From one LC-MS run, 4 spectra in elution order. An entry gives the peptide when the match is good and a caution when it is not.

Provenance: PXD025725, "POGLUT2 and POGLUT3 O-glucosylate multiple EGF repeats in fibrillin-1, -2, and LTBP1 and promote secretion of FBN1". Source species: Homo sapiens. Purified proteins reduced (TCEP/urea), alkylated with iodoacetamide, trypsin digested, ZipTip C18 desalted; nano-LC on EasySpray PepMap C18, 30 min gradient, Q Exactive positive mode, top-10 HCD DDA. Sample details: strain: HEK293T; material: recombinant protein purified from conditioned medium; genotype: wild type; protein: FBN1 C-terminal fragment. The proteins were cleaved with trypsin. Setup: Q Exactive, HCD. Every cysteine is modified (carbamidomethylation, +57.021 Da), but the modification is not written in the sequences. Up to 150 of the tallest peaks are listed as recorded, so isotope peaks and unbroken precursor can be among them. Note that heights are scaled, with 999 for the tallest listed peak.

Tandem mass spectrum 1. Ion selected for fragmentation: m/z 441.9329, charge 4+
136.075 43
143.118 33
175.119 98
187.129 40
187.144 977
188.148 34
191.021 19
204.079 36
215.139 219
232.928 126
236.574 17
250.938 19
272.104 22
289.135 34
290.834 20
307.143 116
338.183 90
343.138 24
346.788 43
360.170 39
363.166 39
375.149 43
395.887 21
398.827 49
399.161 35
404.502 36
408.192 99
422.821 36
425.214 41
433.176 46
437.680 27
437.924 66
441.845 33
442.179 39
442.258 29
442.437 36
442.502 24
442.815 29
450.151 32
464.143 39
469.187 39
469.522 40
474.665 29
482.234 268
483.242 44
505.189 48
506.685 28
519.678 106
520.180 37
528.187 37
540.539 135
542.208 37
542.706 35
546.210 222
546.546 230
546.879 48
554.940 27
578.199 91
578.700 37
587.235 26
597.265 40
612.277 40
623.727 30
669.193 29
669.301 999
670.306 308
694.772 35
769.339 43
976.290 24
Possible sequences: no peptide assigned

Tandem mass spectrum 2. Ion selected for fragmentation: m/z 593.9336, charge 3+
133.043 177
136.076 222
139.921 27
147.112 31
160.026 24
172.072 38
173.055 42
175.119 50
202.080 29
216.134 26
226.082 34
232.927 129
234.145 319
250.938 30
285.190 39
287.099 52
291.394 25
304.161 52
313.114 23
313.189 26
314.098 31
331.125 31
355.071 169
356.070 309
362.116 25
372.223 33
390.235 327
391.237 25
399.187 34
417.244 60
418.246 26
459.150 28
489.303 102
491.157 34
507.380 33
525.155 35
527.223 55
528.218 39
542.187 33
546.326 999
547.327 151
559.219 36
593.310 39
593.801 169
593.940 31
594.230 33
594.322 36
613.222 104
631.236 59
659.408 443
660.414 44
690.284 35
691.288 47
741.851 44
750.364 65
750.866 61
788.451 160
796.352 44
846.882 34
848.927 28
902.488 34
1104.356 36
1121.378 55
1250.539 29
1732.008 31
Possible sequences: {"GDNGDTACSNEIGVGVSK": "very high, 99%"}
Fragment ions:
imm(C(cam))	133.04
y1	147.11
int(NG)	172.07
b2	173.06
int(SN)	202.08
y2-H2O	216.13
y2	234.15
b3	287.10
int(SNE-H2O)	313.11
int(GVGV)	313.19
int(SNE)	331.13
y4-H2O	372.22
y4	390.24
y4 13C	391.24
b5	459.15
y5	489.30
int(CSNE)	491.16
b6-H2O	542.19
y6	546.33
y6 13C	547.33
b7-H2O	613.22
b7	631.24
y7	659.41
y7 13C	660.41
y8	788.45
y9	902.49
b11-NH3	1104.36
b11	1121.38

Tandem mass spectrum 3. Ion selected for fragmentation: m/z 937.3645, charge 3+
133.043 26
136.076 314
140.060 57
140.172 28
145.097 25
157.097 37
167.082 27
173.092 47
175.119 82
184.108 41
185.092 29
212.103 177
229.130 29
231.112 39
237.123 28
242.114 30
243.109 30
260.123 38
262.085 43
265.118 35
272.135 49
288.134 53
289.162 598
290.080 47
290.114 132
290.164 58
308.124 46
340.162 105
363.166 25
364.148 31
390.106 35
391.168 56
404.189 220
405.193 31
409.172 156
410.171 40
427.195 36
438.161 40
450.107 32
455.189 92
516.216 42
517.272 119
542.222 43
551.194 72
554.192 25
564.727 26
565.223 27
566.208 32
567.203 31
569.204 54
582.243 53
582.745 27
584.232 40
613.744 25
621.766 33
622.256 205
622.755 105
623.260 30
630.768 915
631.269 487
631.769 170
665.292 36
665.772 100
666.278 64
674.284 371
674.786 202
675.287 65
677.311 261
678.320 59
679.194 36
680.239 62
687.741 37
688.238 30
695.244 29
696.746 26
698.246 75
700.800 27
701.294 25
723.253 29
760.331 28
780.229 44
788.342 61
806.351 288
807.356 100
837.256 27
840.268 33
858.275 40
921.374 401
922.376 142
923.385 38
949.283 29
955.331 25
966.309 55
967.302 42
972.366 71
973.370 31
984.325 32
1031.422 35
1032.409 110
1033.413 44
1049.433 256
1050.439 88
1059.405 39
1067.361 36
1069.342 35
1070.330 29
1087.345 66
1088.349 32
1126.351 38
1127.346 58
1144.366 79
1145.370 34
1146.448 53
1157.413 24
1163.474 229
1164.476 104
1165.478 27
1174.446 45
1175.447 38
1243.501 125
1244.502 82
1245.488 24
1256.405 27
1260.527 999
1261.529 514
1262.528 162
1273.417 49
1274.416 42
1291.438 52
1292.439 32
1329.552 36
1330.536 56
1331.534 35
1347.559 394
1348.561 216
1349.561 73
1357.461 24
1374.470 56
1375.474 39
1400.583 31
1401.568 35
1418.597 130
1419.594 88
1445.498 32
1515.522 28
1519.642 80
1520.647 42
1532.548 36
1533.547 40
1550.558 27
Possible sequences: {"GSYTCECNDGFTASPNQDECLDNR": "very high, 99%"}
Fragment ions:
imm(C(cam))	133.04
imm(Y)	136.08
int(TA-CO)	145.10
int(SP-CO)	157.10
int(SP-H2O)	167.08
int(TA)	173.09
y1	175.12
int(PN-CO)	184.11
int(SP)	185.09
int(PN)	212.10
int(YT-CO)	237.12
int(TAS-H2O)	242.11
int(NQ)	243.11
int(TAS)	260.12
int(TC)	262.09
int(YT)	265.12
y2-NH3	272.14
y2	289.16
int(CE)	290.08
b3-H2O	290.11
y2 13C	290.16
b3	308.12
int(PNQ)	340.16
int(CND)	390.11
y3	404.19
y3 13C	405.19
b4	409.17
b4 13C	410.17
int(SPNQ)	427.20
int(PNQD)	455.19
y8-H2O++	516.22
y4	517.27
b5-H2O	551.19
int(YTCE)	554.19
b5	569.20
y9++	582.24
y9++ 13C	582.75
int(PNQDE)	584.23
y10-H2O++	621.77
y10-NH3++	622.26
y10-NH3++ 13C	622.76
y10-NH3++ 13C2	623.26
y10++	630.77
y10++ 13C	631.27
y10++ 13C2	631.77
y11-NH3++	665.77
y11-NH3++ 13C	666.28
y11++	674.28
y11++ 13C	674.79
y11++ 13C2	675.29
b6-H2O	680.24
b6	698.25
y12-H2O++	700.80
y13++	760.33
y6-H2O	788.34
y6	806.35
y6 13C	807.36
b7-H2O	840.27
b7	858.28
y7	921.37
y7 13C	922.38
y7 13C2	923.39
y8-H2O	1031.42
y8-NH3	1032.41
y8-NH3 13C	1033.41
y8	1049.43
y8 13C	1050.44
b9-H2O	1069.34
b9	1087.35
b9 13C	1088.35
b10-H2O	1126.35
b10-NH3	1127.35
b10	1144.37
b10 13C	1145.37
y9-NH3	1146.45
y9	1163.47
y9 13C	1164.48
y9 13C2	1165.48
y10-NH3	1243.50
y10-NH3 13C	1244.50
y10	1260.53
y10 13C	1261.53
y10 13C2	1262.53
b11-H2O	1273.42
b11-H2O 13C	1274.42
b11	1291.44
b11 13C	1292.44
y11-H2O	1329.55
y11-NH3	1330.54
y11-NH3 13C	1331.53
y11	1347.56
y11 13C	1348.56
y11 13C2	1349.56
b12-H2O	1374.47
b12-H2O 13C	1375.47
y12-H2O	1400.58
y12-NH3	1401.57
y12	1418.60
y12 13C	1419.59
b13-H2O	1445.50
y13	1519.64
y13 13C	1520.65
b14-H2O	1532.55
b14-H2O 13C	1533.55
b14	1550.56

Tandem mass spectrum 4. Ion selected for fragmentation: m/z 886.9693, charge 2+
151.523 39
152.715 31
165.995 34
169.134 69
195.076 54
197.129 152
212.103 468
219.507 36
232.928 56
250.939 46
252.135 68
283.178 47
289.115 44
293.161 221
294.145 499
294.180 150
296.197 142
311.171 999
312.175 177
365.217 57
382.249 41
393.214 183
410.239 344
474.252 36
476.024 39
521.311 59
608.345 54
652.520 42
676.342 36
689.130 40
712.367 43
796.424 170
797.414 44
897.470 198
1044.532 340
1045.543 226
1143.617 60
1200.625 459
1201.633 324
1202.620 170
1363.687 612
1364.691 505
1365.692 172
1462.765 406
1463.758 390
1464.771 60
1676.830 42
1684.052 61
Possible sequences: {"NPVVYGVFTTSSNIFK": "very high, 99%"}
Fragment ions:
int(PV-CO)	169.13
b2-NH3	195.08
int(PV)	197.13
b2	212.10
a3	283.18
int(SSN)	289.12
b3-H2O	293.16
b3-NH3	294.15
y2	294.18
int(PVV)	296.20
b3	311.17
b3 13C	312.18
a4	382.25
b4-NH3	393.21
b4	410.24
y4	521.31
y5	608.35
b7-NH3	712.37
y7	796.42
y8	897.47
y9	1044.53
y9 13C	1045.54
y10	1143.62
y11	1200.63
y11 13C	1201.63
y12	1363.69
y12 13C	1364.69
y12 13C2	1365.69
y13	1462.77
y13 13C	1463.76
y13 13C2	1464.77